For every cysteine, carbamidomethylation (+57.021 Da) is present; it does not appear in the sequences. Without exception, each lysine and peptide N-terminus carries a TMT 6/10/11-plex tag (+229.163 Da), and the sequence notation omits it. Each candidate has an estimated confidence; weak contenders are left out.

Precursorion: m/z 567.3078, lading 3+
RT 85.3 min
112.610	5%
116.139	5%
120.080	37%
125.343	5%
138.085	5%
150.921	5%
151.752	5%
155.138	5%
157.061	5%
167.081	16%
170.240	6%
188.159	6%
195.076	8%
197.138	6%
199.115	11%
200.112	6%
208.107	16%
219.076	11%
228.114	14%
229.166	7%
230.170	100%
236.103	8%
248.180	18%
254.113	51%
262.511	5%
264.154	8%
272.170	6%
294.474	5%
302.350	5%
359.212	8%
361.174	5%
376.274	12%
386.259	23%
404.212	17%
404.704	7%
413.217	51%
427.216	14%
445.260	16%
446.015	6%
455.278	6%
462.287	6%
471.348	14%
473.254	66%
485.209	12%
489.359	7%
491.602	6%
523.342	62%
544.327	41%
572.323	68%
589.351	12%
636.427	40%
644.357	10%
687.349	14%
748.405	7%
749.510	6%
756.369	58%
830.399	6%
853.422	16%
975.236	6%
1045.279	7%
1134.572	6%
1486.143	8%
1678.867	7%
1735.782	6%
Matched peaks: 120.080 -> Imm-F | 230.170 -> tag ion | 359.212 -> b1 | 445.260 -> a2 | 471.348 -> internal-LK | 473.254 -> b2 | 523.342 -> y2 | 544.327 -> a3 | 572.323 -> b3 | 636.427 -> y3 | 687.349 -> b4 | 749.510 -> y4 | 756.369 -> b5-H3PO4 | 853.422 -> b6-H3PO4
Top hit: ENVDS(ph)PLLKF (confidence 0.99)
Modifications: phosphorylation on S5; Formula: C69[13C]8H125N14[15N]2O24P; Calculated mass: 1698.8999 Da; Mass error: +1.0 ppm; Bond coverage: 7 of 9; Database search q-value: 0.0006; Protein: G2 and S phase-expressed protein 1 (GTSE1, Q9NYZ3); Protein's organism: Homo sapiens; Order taken from the database: S5-P6, K9-F10

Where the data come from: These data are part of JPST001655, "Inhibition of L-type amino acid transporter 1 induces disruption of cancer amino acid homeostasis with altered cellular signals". Source organism: Homo sapiens. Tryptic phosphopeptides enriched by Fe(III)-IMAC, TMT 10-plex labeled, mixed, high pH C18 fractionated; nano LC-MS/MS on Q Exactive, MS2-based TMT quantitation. Experimental condition: material: biliary tract cancer cells; strain: KKU-100; time: 30 min; extract: Fe(III)-IMAC phosphopeptide enrichment. Digestion: trypsin. Instrument used: Q Exactive.